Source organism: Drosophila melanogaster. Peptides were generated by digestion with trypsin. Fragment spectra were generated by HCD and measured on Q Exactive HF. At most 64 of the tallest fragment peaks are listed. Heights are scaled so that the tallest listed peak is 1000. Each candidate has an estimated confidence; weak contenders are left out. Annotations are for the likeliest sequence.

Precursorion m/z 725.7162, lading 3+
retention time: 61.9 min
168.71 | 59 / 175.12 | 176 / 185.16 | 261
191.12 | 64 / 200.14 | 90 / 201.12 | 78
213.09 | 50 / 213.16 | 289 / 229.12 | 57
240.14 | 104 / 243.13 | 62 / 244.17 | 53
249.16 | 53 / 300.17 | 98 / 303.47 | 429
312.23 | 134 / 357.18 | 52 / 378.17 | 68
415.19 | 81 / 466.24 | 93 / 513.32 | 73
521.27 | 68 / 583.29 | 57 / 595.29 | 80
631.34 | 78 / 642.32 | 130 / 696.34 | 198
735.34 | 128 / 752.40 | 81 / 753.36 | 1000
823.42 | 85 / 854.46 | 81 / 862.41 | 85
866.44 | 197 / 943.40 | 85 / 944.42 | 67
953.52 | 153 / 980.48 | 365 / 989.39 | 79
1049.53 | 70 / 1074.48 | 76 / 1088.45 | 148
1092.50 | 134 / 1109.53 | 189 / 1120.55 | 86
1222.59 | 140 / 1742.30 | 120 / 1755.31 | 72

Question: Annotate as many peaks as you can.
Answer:
  175.12 y1
  185.16 a2
  201.12 LD-CO internal
  213.16 b2
  229.12 LD internal
  243.13 LE internal
  312.23 b3
  357.18 NLE internal
  415.19 LDAD internal
  466.24 y3
  595.29 y4
  696.34 y5
  735.34 y6-H2O
  753.36 y6
  866.44 y7
  980.48 y8
  1092.50 y9-NH3
  1109.53 y9

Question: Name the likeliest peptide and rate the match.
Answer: VLVLDADLNLENIGTEYQR (confidence 0.99)

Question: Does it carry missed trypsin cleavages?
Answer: Missed sites: 0.

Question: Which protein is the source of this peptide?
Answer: Deoxynucleoside kinase (dnk, Q9XZT6), residues 202 to 220.

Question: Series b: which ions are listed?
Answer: b2 and b3.